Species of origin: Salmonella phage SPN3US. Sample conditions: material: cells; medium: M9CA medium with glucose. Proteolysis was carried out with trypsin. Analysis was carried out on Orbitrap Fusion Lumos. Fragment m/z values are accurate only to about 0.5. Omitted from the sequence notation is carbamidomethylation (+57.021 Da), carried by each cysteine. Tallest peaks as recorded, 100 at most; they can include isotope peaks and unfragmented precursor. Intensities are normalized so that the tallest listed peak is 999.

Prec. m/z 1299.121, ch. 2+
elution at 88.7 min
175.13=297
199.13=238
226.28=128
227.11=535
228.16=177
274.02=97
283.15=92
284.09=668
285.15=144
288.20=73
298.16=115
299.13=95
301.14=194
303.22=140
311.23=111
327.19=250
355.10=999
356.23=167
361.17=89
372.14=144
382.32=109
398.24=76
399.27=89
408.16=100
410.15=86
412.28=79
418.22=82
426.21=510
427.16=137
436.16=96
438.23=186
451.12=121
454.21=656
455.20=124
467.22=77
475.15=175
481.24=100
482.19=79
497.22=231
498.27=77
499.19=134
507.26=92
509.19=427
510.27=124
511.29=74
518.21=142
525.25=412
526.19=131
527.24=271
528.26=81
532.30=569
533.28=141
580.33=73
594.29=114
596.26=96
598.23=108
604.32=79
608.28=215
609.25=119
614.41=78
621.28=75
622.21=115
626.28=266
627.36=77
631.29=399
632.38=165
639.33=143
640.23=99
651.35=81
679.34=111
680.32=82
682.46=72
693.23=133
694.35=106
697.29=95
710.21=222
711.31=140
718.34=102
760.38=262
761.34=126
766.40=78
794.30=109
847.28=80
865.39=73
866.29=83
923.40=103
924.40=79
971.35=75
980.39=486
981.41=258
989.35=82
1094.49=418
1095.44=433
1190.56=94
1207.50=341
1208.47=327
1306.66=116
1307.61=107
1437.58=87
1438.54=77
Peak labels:
mz,ion
175.13,y1
274.02,y2
361.17,y3
418.22,y4
475.15,y5
532.30,y6
631.29,y7
760.38,y8
923.40,y9
980.39,y10
1094.49,y11
1207.50,y12
1306.66,y13
1437.58,y14
399.27,b4
527.24,b6
626.28,b7
697.29,b8
614.41,y7-NH3
1190.56,y12-NH3
438.23,b5-H2O
509.19,b6-H2O
608.28,b7-H2O
679.34,b8-H2O
794.30,b9-NH3
865.39,b10-NH3
499.19,a6
598.23,a7
510.27,b6-H2O isotope
528.26,b6 isotope
533.28,y6 isotope
627.36,b7 isotope
632.38,y7 isotope
761.34,y8 isotope
981.41,y10 isotope
1208.47,y12 isotope
1307.61,y13 isotope
1438.54,y14 isotope
Candidate: TAPEGAVANAYDMVINGYEVGGGSVR
Confidence: near certain
Mods: none; Molecular formula: C111H173N31O39S; Intensity explained: 41%; Cleavages seen: 18 of 25; Observed mass: 2596.227 Da; Order not shown by the fragments: T1-E4, G5-A6, N9-D12